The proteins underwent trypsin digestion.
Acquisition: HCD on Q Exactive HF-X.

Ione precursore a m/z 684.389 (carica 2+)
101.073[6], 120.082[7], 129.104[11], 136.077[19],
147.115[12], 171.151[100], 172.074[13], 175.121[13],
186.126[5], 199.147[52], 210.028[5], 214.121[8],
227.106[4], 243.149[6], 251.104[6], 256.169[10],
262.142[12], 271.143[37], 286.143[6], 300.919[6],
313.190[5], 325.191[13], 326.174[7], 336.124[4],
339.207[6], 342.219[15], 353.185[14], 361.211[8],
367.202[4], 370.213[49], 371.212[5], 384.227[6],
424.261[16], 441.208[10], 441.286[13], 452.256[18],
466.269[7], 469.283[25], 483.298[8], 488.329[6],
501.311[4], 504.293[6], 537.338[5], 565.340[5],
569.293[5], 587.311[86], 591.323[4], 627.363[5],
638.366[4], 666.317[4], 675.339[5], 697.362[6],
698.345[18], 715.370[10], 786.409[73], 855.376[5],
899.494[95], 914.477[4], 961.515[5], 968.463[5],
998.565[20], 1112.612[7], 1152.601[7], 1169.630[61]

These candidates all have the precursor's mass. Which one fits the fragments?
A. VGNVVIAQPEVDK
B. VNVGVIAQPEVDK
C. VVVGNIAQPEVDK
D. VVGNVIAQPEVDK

VVGNVIAQPEVDK, listed as D. Matching b and y ions: 11 for A, 12 for B, 10 for C and 14 for D.

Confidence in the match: secure
Peak identities:
101.07,imm. Q
129.10,y1-H2O+
147.12,y1+
171.15,a2+
172.07,int. GN
186.13,int. NV-CO
199.15,b2+
214.12,int. NV
227.11,int. PE
256.17,b3+
262.14,y2+
271.14,int. VGN
313.19,int. IAQ
326.17,int. PEV
342.22,a4+
353.19,b4-NH3+
361.21,y3+
370.21,b4+
384.23,int. GNVI
441.29,a5+
452.26,b5-NH3+
469.28,b5+
565.34,b6-NH3+
587.31,y5+
697.36,y6-H2O+
698.35,y6-NH3+
715.37,y6+
786.41,y7+
899.49,y8+
998.57,y9+
1112.61,y10+
1152.60,y11-NH3+
1169.63,y11+